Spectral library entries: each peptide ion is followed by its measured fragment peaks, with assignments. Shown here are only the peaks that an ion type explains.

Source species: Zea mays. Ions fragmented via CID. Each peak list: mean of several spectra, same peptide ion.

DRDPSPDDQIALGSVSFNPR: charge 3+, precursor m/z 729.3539
mass=456.163;height=10 (internal PDDQ) / mass=488.756;height=9 (y(9)++) / mass=513.701;height=25 (b(9)++) / mass=533.274;height=17 (y(4))
mass=570.244;height=19 (b(10)++) / mass=570.745;height=20 (b(10)++ 13C) / mass=571.240;height=28 (b(5)) / mass=605.762;height=33 (b(11)++)
mass=620.306;height=55 (y(5)) / mass=662.303;height=19 (b(12)++) / mass=719.371;height=14 (y(6)) / mass=783.317;height=9 (b(7))
mass=806.404;height=34 (y(7)) / mass=845.415;height=11 (y(8)-H2O) / mass=863.425;height=100 (y(8)) / mass=898.342;height=12 (b(8))
mass=976.507;height=34 (y(9)) / mass=1026.398;height=42 (b(9)) / mass=1047.541;height=27 (y(10)) / mass=1210.517;height=18 (b(11))
Estimated confidence: 0.99

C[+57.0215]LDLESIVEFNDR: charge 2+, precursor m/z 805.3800
mass=246.122;height=21 (a(2)) / mass=389.145;height=57 (b(3)) / mass=404.182;height=15 (y(3)) / mass=502.230;height=42 (b(4))
mass=551.251;height=59 (y(4)) / mass=631.270;height=61 (b(5)) / mass=680.289;height=68 (y(5)) / mass=718.297;height=29 (b(6))
mass=779.359;height=77 (y(6)) / mass=796.375;height=26 (p-H2O++) / mass=813.362;height=15 (b(7)-H2O) / mass=831.378;height=22 (b(7))
mass=892.445;height=27 (y(7)) / mass=930.448;height=22 (b(8)) / mass=979.472;height=100 (y(8)) / mass=1108.519;height=38 (y(9))
mass=1109.508;height=20 (y(9) 13C)
Estimated confidence: 0.99

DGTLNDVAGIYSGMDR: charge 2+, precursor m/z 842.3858
mass=274.098;height=10 (b(3)) / mass=369.169;height=20 (b(4)-H2O) / mass=387.180;height=10 (b(4)) / mass=478.199;height=17 (y(4))
mass=483.210;height=15 (b(5)-H2O) / mass=501.222;height=21 (b(5)) / mass=565.232;height=40 (y(5)) / mass=598.236;height=16 (b(6)-H2O)
mass=599.228;height=20 (b(6)-NH3) / mass=616.248;height=47 (b(6)) / mass=687.319;height=19 (a(7)) / mass=697.307;height=19 (b(7)-H2O)
mass=698.293;height=30 (b(7)-NH3) / mass=705.826;height=12 (y(13)++) / mass=715.317;height=41 (b(7)) / mass=728.294;height=88 (y(6))
mass=768.343;height=16 (b(8)-H2O) / mass=786.352;height=31 (b(8)) / mass=826.351;height=10 (b(9)-NH3) / mass=833.870;height=14 (p-NH3++)
mass=898.398;height=87 (y(8)) / mass=939.443;height=15 (b(10)-NH3) / mass=956.455;height=17 (b(10)) / mass=969.434;height=100 (y(9))
mass=1068.502;height=27 (y(10)) / mass=1183.532;height=17 (y(11)) / mass=1297.572;height=22 (y(12))
Estimated confidence: 0.99